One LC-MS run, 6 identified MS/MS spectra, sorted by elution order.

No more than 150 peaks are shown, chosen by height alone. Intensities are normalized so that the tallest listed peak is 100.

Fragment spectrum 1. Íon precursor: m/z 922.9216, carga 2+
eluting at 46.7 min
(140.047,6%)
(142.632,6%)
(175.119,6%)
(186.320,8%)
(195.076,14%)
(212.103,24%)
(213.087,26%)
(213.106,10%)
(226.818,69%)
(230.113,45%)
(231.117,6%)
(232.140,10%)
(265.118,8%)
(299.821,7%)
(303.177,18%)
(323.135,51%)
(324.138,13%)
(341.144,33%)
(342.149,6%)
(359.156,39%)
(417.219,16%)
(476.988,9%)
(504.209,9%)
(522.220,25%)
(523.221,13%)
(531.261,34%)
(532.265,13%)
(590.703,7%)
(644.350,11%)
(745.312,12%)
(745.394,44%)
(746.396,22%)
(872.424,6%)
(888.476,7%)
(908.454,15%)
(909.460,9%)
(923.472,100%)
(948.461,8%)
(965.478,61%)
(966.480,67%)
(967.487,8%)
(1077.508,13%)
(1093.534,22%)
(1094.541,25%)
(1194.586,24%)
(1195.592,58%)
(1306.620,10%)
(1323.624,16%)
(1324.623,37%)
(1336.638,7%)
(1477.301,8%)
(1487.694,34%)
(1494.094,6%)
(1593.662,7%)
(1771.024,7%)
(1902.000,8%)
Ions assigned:
175.12,y1
232.14,y2
303.18,y3
417.22,y4
531.26,y5
644.35,y6
745.39,y7
908.45,y8
965.48,y9
1093.53,y10
1194.59,y11
1323.62,y12
359.16,b3
522.22,b4
948.46,y9-NH3
213.09,b2-H2O
341.14,b3-H2O
504.21,b4-H2O
212.10,int TQ-H2O
230.11,int TQ
265.12,int YT
231.12,int TQ 13C
342.15,b3-H2O 13C
523.22,b4 13C
532.27,y5 13C
746.40,y7 13C
909.46,y8 13C
966.48,y9 13C
967.49,y9 13C2
1094.54,y10 13C
Top candidate: (+42.01)-STQYETQGYTINNAGR
Reliability: high, 99%
Also possible: none
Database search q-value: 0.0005

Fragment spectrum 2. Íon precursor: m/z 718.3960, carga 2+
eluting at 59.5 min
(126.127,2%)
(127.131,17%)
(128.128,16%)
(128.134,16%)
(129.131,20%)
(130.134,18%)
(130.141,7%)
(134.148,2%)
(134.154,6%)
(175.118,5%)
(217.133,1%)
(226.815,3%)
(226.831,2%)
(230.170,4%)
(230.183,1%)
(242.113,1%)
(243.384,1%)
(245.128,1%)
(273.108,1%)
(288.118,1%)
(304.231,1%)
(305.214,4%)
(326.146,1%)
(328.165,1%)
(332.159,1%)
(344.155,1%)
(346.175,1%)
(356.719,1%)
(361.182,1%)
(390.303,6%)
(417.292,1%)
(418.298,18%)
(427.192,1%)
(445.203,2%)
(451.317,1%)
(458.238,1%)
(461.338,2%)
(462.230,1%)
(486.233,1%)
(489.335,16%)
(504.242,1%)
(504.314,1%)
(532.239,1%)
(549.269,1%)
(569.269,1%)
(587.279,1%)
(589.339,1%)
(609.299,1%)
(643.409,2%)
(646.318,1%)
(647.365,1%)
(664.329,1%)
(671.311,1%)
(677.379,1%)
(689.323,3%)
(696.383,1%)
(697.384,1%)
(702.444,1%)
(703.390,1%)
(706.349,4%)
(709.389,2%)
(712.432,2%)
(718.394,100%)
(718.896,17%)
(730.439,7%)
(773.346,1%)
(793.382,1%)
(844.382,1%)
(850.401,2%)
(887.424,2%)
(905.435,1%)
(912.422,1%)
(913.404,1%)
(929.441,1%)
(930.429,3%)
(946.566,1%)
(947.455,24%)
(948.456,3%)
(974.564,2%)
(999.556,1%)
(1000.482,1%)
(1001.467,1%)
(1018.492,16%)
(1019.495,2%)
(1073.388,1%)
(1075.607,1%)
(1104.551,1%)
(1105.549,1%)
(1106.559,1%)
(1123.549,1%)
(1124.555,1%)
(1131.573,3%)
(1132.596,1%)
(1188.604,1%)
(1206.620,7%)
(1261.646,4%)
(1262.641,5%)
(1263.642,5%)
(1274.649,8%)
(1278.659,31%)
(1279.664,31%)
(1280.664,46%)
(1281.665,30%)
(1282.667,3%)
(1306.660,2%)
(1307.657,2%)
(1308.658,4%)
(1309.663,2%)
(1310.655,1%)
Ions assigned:
175.12,y1
361.18,y3
462.23,y4
609.30,y5
706.35,y6
793.38,y7
850.40,y8
947.46,y9
1018.49,y10
418.30,b1
489.34,b2
643.41,b4
730.44,b5
974.56,b7
1075.61,b8
344.16,y3-NH3
445.20,y4-NH3
689.32,y6-NH3
929.44,y9-H2O
930.43,y9-NH3
1000.48,y10-H2O
1001.47,y10-NH3
712.43,b5-H2O
390.30,a1
461.34,a2
702.44,a5
946.57,a7
709.39,precursor-H2O++
718.39,precursor++
217.13,int PF-CO
242.11,int PGS
245.13,int PF
288.12,int TGE
328.17,int PFT-H2O
332.16,int SPF
346.18,int PFT
486.23,int PGSPF
532.24,int PFTGE
587.28,int PGSPFT
305.21,intact tag
126.13,reporter ion
127.13,reporter ion
128.13,reporter ion
128.13,reporter ion
129.13,reporter ion
130.13,reporter ion
130.14,reporter ion
134.15,reporter ion
134.15,reporter ion
718.90,precursor++ 13C
948.46,y9 13C
1019.50,y10 13C
Top candidate: (+304.21)-LAPGSPFTGER
Reliability: high, 99%
Also possible: none
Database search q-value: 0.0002

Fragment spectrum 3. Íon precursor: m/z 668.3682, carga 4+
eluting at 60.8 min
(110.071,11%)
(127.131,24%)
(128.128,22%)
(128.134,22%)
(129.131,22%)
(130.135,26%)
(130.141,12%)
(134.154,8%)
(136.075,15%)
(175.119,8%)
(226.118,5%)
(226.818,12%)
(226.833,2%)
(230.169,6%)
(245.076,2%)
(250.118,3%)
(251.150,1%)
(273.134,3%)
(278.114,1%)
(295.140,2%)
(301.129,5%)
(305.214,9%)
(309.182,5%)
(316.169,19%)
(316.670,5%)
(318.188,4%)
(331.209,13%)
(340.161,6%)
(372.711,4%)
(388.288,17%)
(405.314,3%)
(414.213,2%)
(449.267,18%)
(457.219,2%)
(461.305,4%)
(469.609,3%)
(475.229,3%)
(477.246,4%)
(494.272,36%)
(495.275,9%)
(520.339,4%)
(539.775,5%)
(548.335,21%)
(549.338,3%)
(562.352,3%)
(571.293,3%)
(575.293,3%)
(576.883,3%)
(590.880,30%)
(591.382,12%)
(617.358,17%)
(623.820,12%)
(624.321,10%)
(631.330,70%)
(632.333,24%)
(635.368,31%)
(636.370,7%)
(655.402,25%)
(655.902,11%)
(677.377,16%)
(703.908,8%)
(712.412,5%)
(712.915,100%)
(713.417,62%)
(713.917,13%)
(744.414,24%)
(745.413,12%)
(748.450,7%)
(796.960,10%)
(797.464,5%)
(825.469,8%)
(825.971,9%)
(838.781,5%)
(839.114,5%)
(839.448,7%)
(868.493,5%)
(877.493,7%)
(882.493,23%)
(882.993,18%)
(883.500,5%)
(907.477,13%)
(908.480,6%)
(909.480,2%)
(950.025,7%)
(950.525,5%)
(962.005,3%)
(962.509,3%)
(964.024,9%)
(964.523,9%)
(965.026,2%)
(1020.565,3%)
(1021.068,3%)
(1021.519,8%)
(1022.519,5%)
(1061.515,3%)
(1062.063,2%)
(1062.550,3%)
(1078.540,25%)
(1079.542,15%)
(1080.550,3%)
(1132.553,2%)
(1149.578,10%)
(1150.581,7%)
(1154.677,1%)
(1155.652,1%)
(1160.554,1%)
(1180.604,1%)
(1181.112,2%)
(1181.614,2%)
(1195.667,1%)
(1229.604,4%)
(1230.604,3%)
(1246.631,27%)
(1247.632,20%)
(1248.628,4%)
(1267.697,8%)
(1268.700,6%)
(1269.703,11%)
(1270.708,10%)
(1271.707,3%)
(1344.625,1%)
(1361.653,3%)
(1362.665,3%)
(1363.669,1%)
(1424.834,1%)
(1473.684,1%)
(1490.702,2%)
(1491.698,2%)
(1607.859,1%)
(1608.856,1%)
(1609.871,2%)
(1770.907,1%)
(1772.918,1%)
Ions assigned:
175.12,y1
331.21,y3
494.27,y4
631.33,y5
316.17,y5++
744.41,y6
372.71,y6++
907.48,y7
1021.52,y8
1078.54,y9
539.78,y9++
1149.58,y10
575.29,y10++
1246.63,y11
623.82,y11++
1361.65,y12
1490.70,y13
962.01,y14++
1062.06,y16++
449.27,b2
548.34,b3
635.37,b4
748.45,b5
590.88,b6++
655.40,b7++
1424.83,b8
712.92,b8++
796.96,b10++
825.47,b11++
882.49,b12++
964.02,b13++
1020.57,b14++
477.25,y4-NH3
1061.52,y9-NH3
1132.55,y10-NH3
1229.60,y11-NH3
1344.63,y12-NH3
1473.68,y13-NH3
617.36,b4-H2O
703.91,b8-H2O++
520.34,a3
226.12,int PAG
245.08,int ED
250.12,int NY-CO
251.15,int IH
273.13,int HY-CO
278.11,int NY
301.13,int HY
340.16,int PAGN
414.21,int YIH
457.22,int HYGV
562.35,int K(+304.21)E
677.38,int K(+304.21)ED
110.07,imm. H
136.08,imm. Y
305.21,intact tag
127.13,reporter ion
128.13,reporter ion
128.13,reporter ion
129.13,reporter ion
130.14,reporter ion
130.14,reporter ion
134.15,reporter ion
316.67,y5++ 13C
495.28,y4 13C
549.34,b3 13C
591.38,b6++ 13C
624.32,y11++ 13C
632.33,y5 13C
636.37,b4 13C
655.90,b7++ 13C
713.42,b8++ 13C
713.92,b8++ 13C2
745.41,y6 13C
797.46,b10++ 13C
825.97,b11++ 13C
882.99,b12++ 13C
883.50,b12++ 13C2
908.48,y7 13C
909.48,y7 13C2
962.51,y14++ 13C
964.52,b13++ 13C
965.03,b13++ 13C2
1021.07,b14++ 13C
1022.52,y8 13C
1079.54,y9 13C
1080.55,y9 13C2
1150.58,y10 13C
1230.60,y11-NH3 13C
1247.63,y11 13C
1248.63,y11 13C2
1362.67,y12 13C
1363.67,y12 13C2
1491.70,y13 13C
Top candidate: (+304.21)-GSVSLK(+304.21)EDPAGNYIHYGVR
Reliability: high, 99%
Also possible: none
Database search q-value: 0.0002

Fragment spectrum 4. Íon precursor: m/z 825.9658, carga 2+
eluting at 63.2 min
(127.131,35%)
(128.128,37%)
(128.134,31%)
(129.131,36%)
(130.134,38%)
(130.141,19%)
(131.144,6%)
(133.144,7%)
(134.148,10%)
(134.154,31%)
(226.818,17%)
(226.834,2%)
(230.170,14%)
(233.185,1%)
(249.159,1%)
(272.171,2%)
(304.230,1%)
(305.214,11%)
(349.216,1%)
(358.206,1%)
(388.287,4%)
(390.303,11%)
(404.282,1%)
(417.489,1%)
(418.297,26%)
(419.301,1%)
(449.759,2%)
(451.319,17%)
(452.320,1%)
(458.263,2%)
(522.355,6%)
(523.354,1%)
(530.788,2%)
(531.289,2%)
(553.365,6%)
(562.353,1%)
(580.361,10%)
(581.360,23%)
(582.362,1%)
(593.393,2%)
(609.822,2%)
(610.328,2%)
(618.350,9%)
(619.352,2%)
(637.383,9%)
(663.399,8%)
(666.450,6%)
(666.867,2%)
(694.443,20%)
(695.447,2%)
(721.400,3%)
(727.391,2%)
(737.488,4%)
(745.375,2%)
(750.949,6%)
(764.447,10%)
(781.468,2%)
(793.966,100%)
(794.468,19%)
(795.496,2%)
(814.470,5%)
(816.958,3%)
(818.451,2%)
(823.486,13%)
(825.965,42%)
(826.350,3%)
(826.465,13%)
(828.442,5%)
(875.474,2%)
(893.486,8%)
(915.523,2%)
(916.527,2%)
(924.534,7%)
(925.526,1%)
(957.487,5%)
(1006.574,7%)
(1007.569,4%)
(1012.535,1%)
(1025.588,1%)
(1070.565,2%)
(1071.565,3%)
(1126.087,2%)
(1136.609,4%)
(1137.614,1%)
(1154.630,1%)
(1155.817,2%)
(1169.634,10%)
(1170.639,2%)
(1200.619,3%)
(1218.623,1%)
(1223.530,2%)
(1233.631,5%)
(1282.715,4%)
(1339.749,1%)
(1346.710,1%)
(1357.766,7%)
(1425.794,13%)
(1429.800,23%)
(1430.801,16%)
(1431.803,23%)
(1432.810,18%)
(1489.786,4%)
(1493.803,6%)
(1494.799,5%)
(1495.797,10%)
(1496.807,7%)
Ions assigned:
451.32,y1
580.36,y2
727.39,y3
828.44,y4
957.49,y5
1070.57,y6
1233.63,y7
418.30,b1
581.36,b2
694.44,b3
823.49,b4
924.53,b5
1071.57,b6
1200.62,b7
562.35,y2-H2O
663.40,y3-CH4SO
764.45,y4-CH4SO
893.49,y5-CH4SO
1006.57,y6-CH4SO
1169.63,y7-CH4SO
1007.57,b6-CH4SO
1136.61,b7-CH4SO
390.30,a1
553.37,a2
666.45,a3
795.50,a4
793.97,precursor-CH4SO++
816.96,precursor-H2O++
825.97,precursor++
305.21,intact tag
127.13,reporter ion
128.13,reporter ion
128.13,reporter ion
129.13,reporter ion
130.13,reporter ion
130.14,reporter ion
131.14,reporter ion
133.14,reporter ion
134.15,reporter ion
134.15,reporter ion
419.30,b1 13C
452.32,y1 13C
582.36,b2 13C
695.45,b3 13C
794.47,precursor-CH4SO++ 13C
826.47,precursor++ 13C
1137.61,b7-CH4SO 13C
1170.64,y7-CH4SO 13C
Top candidate: (+304.21)-LYIETM(+15.99)EK(+304.21)
Reliability: high, 99%
Also possible: none
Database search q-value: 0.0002
Likely also present: (+304.21)-GQQPVTYGTLTTAASTAAK(+304.21) [z=3] - y2 522.36, y3 593.39, b3 618.35, y5 781.47, b5 814.47, b6 915.52

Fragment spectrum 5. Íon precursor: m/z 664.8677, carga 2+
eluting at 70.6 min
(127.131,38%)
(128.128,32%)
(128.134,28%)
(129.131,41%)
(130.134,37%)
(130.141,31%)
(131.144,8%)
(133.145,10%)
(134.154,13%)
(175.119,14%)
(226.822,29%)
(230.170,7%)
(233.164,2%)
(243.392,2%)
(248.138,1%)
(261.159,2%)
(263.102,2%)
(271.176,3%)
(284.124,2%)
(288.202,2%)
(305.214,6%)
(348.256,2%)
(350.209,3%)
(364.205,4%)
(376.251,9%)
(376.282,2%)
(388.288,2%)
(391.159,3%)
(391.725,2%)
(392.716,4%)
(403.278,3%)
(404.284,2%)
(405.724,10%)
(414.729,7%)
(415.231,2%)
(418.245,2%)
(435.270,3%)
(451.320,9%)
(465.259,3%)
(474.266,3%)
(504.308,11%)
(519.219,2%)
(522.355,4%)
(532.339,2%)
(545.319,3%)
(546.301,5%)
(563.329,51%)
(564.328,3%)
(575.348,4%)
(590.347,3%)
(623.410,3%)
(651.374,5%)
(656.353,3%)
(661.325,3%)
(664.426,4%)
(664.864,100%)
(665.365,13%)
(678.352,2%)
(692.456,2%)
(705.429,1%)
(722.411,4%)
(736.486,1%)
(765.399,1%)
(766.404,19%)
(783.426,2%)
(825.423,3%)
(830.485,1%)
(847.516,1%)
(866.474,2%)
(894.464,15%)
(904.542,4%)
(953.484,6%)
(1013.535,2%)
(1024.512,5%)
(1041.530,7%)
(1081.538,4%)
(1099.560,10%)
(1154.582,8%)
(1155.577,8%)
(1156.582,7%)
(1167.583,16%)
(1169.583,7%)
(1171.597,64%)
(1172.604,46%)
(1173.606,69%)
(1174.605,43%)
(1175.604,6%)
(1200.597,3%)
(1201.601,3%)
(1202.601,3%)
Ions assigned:
175.12,y1
288.20,y2
435.27,y3
563.33,y4
678.35,y5
825.42,y6
953.48,y7
376.25,b1
504.31,b2
651.37,b3
766.40,b4
894.46,b5
1041.53,b6
271.18,y2-NH3
418.25,y3-NH3
545.32,y4-H2O
546.30,y4-NH3
661.33,y5-NH3
1024.51,b6-NH3
348.26,a1
1013.54,a6
656.35,precursor-NH3++
664.86,precursor++
391.16,int QFD
519.22,int QFDQ
305.21,intact tag
127.13,reporter ion
128.13,reporter ion
128.13,reporter ion
129.13,reporter ion
130.13,reporter ion
130.14,reporter ion
131.14,reporter ion
133.15,reporter ion
134.15,reporter ion
564.33,y4 13C
665.37,precursor++ 13C
Top candidate: (+304.21)-AQFDQFLR
Reliability: high, 99%
Also possible: none
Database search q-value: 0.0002

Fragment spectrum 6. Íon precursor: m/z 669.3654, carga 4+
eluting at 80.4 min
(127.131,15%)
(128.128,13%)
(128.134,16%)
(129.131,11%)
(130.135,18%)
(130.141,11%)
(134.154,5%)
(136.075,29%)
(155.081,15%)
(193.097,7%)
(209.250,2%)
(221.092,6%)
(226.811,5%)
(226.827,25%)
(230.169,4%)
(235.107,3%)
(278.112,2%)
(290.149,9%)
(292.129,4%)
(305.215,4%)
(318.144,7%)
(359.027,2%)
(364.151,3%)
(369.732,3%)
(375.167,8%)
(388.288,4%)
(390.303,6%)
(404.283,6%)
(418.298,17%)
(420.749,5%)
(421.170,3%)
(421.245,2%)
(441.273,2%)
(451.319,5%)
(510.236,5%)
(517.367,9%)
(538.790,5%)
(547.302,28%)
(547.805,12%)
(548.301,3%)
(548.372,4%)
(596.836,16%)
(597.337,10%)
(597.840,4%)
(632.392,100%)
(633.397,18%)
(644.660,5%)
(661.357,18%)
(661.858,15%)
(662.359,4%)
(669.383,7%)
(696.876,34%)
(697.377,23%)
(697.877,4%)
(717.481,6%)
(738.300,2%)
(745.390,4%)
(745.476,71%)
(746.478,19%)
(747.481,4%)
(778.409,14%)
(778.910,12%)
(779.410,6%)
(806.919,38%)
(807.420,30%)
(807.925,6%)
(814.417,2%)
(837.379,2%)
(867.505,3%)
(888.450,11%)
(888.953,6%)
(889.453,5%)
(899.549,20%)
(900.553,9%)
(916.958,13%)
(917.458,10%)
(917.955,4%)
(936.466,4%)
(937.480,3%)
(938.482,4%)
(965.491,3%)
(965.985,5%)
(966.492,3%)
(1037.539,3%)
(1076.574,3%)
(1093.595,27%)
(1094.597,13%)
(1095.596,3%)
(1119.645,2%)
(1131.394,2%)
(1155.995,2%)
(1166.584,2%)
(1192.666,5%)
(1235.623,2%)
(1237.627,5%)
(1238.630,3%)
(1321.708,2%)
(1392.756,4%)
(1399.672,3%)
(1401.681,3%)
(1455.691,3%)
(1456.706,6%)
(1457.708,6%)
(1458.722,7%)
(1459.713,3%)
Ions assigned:
369.73,y3++
867.51,y4
1093.60,y6
547.30,y6++
1192.67,y7
596.84,y7++
1321.71,y8
661.36,y8++
1392.76,y9
696.88,y9++
778.41,y10++
806.92,y11++
888.45,y12++
916.96,y13++
965.49,y14++
418.30,b1
517.37,b2
632.39,b3
745.48,b4
899.55,b6
1076.57,y6-NH3
538.79,y6-NH3++
390.30,a1
717.48,a4
155.08,int PG
193.10,int GY-CO
221.09,int GY
235.11,int YA
278.11,int GYG
292.13,int GYA
318.14,int PGY
364.15,int YAE
375.17,int PGYG
421.17,int GYAE
136.08,imm. Y
305.22,intact tag
127.13,reporter ion
128.13,reporter ion
128.13,reporter ion
129.13,reporter ion
130.14,reporter ion
130.14,reporter ion
134.15,reporter ion
547.81,y6++ 13C
548.30,y6++ 13C2
597.34,y7++ 13C
597.84,y7++ 13C2
633.40,b3 13C
661.86,y8++ 13C
662.36,y8++ 13C2
697.38,y9++ 13C
697.88,y9++ 13C2
746.48,b4 13C
747.48,b4 13C2
778.91,y10++ 13C
779.41,y10++ 13C2
807.42,y11++ 13C
807.93,y11++ 13C2
888.95,y12++ 13C
889.45,y12++ 13C2
900.55,b6 13C
917.46,y13++ 13C
917.96,y13++ 13C2
965.99,y14++ 13C
966.49,y14++ 13C2
1094.60,y6 13C
1095.60,y6 13C2
Top candidate: (+304.21)-LVDLPGYGYAEVPEEMK(+304.21)R
Reliability: high, 99%
Also possible: none
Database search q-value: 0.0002

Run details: The protease here was trypsin. Spectrometer: Orbitrap Fusion Lumos.